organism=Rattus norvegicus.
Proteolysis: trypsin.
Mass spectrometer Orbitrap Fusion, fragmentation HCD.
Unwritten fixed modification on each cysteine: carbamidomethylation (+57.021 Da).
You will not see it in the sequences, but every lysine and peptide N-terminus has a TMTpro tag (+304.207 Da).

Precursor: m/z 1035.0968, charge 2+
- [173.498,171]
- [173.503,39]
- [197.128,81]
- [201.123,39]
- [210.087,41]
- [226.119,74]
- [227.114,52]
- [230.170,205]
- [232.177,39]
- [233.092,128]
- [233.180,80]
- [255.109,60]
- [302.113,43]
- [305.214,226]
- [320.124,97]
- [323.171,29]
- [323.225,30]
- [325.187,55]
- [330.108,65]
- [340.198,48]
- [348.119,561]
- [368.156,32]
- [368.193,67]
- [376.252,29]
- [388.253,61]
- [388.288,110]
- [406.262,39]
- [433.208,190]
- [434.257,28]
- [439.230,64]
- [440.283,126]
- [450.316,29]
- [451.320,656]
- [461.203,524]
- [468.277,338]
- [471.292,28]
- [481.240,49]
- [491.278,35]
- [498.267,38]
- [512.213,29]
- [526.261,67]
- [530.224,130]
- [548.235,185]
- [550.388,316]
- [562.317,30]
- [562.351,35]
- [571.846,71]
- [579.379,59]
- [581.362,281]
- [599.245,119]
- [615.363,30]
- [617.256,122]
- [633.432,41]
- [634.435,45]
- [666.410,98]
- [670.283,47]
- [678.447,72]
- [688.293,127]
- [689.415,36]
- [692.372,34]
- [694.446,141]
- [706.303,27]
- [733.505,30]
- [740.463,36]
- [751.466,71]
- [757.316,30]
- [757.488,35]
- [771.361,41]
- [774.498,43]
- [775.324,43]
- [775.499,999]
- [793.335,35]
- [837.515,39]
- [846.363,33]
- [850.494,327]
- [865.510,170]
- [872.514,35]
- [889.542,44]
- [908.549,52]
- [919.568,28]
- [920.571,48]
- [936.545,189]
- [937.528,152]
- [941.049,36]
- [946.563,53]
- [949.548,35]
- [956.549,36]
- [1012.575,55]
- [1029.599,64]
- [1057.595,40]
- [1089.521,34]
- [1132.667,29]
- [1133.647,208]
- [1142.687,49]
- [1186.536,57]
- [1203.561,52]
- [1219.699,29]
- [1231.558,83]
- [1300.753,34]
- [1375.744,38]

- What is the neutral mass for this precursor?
  Subtract 1.00728 from the m/z and multiply the result by 2: 2068.179 Da.

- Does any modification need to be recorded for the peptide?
  No.

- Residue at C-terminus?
  That is lysine (K).

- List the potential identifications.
  YLLGNAPVSPSSQK, 99%

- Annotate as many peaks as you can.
    451.32 y1 +K
  579.38 y2 +Q
  666.41 y3 +S
  850.49 y5 +PS
  937.53 y6 +S
  1133.65 y8 +PV
  1375.74 y11 +GNA
  468.28 b1 +Y
  581.36 b2 +L
  694.45 b3 +L
  751.47 b4 +G
  865.51 b5 +N
  936.55 b6 +A
  1132.67 b8 +PV
  1219.70 b9 +S
  562.35 y2-NH3
  440.28 a1
  837.52 a5
  908.55 a6
  305.21 intact tag

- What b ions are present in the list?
  b1, b2, b3, b4, b5, b6, b8 and b9.

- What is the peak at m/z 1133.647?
  Ion y8 is the peak at m/z 1133.647: the last 8 residues (PVSPSSQK), charge 1+.

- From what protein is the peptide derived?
  Telomeric repeat-binding factor 2-interacting protein 1 (Terf2ip, Q5EAN7), residues 192 to 205.